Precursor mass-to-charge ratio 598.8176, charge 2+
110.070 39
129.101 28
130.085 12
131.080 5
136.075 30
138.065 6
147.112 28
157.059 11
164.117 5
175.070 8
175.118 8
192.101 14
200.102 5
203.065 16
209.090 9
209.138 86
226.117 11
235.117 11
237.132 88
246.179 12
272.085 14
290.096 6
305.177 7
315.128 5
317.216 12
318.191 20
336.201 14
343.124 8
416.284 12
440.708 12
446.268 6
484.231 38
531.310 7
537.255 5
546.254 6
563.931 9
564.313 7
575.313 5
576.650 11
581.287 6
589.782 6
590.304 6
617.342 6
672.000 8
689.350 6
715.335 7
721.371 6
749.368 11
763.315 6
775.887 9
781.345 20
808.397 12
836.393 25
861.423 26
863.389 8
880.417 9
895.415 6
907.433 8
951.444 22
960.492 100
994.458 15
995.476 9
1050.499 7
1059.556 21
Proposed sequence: HVVTNDDVAVK - confident, 99%
Mods: none
Calculated mass: 1195.6197 Da
Precursor mass error: +0.8 ppm
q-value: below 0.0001
Assignments: 147.112 [y_1] | 246.179 [y_2] | 317.216 [y_3] | 416.284 [y_4] | 531.310 [y_5] | 861.423 [y_8] | 960.492 [y_9] | 1059.556 [y_10] | 237.132 [b_2] | 336.201 [b_3] | 781.345 [b_7] | 880.417 [b_8] | 440.708 [b_8^2] | 951.444 [b_9] | 129.101 [y_1-18] | 130.085 [y_1-17] | 318.191 [b_3-18] | 863.389 [b_8-17] | 209.138 [a_2] | 590.304 [parent-17^2] | 110.070 [imm H]

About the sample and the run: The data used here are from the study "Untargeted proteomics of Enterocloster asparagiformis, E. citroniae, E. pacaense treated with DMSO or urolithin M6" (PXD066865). The sample: material: cell lysate; treatment: vehicle (DMSO); time: 4 h. Proteolysis was carried out with trypsin. The instrument used was Orbitrap Fusion.